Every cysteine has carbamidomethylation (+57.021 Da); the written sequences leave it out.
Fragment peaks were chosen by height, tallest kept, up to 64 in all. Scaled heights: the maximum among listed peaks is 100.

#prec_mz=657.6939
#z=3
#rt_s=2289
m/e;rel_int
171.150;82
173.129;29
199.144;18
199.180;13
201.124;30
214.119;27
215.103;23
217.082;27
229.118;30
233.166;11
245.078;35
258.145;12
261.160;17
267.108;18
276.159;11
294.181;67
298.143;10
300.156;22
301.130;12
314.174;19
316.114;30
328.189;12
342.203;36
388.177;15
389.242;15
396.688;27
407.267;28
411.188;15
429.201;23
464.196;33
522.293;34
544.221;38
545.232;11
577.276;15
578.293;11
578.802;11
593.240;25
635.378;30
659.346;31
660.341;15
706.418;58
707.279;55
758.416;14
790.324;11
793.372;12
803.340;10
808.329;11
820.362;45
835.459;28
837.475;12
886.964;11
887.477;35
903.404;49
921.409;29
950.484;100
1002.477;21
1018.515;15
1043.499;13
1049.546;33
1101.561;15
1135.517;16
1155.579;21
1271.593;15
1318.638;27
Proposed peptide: VVDLLIYHMDNVGIIEK, confident
Molecular formula: C90H147N21O26S
Bonds covered: 8 of 16
Measured neutral mass: 1970.060 Da
Termini: one end was not made by the enzyme
Residues whose order the peaks leave open: D10-I14, E16-K17
Assignments: a(2) 171.150, y(8) 887.477, y(11) 1318.638, y(10) 1155.579, b(3) 314.174, b(2) 199.144, y(3) 389.242, y(9) 1018.515, y(2)-H2O 258.145, y(10)(2+) 578.293, y(15)(2+) 886.964, y(2) 276.159

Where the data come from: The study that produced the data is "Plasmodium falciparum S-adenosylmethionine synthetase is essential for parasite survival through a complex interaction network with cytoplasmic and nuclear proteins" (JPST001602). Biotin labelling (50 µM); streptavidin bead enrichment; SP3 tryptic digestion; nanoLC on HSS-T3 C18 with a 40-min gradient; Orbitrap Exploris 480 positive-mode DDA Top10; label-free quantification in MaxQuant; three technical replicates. Sample details: organism: Plasmodium falciparum; strain: NF54; extract: streptavidin pull-down of biotinylated proteins; method: nanoLC-MS/MS Orbitrap Exploris 480 DDA positive mode. Protease: trypsin. Peptides were fragmented with HCD.